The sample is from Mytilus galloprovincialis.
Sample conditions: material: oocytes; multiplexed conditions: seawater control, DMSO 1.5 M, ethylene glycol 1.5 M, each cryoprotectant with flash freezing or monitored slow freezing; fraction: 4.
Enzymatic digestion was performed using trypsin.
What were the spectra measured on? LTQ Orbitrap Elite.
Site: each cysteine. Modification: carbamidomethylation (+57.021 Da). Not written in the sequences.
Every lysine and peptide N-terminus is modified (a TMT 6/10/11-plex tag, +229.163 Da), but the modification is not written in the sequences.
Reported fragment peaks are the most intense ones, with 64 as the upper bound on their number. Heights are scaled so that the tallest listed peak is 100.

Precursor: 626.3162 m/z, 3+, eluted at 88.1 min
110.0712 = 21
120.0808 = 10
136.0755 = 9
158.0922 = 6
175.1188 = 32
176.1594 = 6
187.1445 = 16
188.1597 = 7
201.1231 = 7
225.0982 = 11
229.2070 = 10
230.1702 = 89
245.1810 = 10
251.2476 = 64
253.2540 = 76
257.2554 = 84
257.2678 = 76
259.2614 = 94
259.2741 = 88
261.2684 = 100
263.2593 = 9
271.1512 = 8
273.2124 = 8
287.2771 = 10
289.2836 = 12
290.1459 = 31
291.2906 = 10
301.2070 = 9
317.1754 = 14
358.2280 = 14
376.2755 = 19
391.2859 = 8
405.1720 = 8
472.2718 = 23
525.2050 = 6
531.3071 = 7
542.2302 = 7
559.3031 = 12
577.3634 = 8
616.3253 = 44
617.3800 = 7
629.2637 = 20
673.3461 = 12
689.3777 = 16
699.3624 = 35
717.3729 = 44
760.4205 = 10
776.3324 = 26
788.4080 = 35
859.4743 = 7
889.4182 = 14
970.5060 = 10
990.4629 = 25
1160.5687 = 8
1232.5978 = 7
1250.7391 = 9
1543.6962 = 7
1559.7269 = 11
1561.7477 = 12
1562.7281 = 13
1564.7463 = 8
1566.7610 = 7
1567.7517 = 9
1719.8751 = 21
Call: AGNSGTAVTLFSHDDR
Certainty: 99%
Mods: only the fixed ones
Explained intensity: 39%
Bond coverage: 15 of 15
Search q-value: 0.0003
Protein: RNA helicase (MGAL_10B024638, A0A8B6FPS5)
Position in protein: 604-619
Species: Mytilus galloprovincialis
Precursor neutral mass: 1875.927 Da
Order not shown by the fragments: none
Peak identities:
m/z 230.1702: cleaved tag
m/z 616.3253: b5
m/z 717.3729: b6
m/z 699.3624: b6-H2O
m/z 788.4080: b7
m/z 175.1188: y1
m/z 290.1459: y2
m/z 776.3324: y6
m/z 990.4629: y8
m/z 472.2718: b3
m/z 110.0712: imm H
m/z 629.2637: y5
m/z 689.3777: a6
m/z 358.2280: b2
m/z 889.4182: y7
m/z 559.3031: b4
m/z 120.0808: imm F
m/z 970.5060: b9-H2O
m/z 301.2070: b1
m/z 405.1720: y3
m/z 273.2124: a1
m/z 1160.5687: y10
m/z 531.3071: a4
m/z 542.2302: y4
m/z 158.0922: y1-NH3
m/z 525.2050: y4-NH3